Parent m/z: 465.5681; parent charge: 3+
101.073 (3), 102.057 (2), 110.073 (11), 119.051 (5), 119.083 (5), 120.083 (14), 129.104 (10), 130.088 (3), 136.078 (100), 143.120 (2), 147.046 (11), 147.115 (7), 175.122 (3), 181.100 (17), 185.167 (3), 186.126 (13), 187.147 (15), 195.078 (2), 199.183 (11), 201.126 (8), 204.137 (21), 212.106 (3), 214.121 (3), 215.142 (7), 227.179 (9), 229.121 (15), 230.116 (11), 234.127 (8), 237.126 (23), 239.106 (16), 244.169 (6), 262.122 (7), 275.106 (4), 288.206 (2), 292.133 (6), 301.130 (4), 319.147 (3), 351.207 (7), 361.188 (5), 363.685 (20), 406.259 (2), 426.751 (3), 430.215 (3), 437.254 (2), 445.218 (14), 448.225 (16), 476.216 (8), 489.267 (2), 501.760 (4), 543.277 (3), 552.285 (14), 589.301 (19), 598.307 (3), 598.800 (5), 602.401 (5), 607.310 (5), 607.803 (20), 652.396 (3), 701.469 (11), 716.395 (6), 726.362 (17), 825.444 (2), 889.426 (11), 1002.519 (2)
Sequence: YQTLYHLDRGE, 0.99
Monoisotopic mass: 1393.6626 Da; Precursor error: +14.2 ppm; Organism: Carnobacterium maltaromaticum; Order not fixed by the main ion series: Y1-Q2, R9-E11
Interpreted peaks: imm Q 101.073, imm E 102.057, imm H 110.073, imm Y 136.078, y3++ 181.100, internal TL-CO 187.147, internal LD-CO 201.126, internal QT-H2O 212.106, internal TL 215.142, internal LD 229.121, internal QT 230.116, b2-NH3 275.106, b2 292.133, y3 361.188, y6++ 363.685, y7++ 445.218, y4 476.216, y8++ 501.760, y9-H2O++ 543.277, y9++ 552.285, y5 589.301, y10-H2O++ 607.310, y10-NH3++ 607.803, y6 726.362, y7 889.426, y8 1002.519

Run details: Recorded for this sample: material: bacterial cells; medium: meat simulation medium; time: exponential growth phase. Protease used: trypsin. Fragmentation by HCD; spectra measured on Q Exactive HF-X.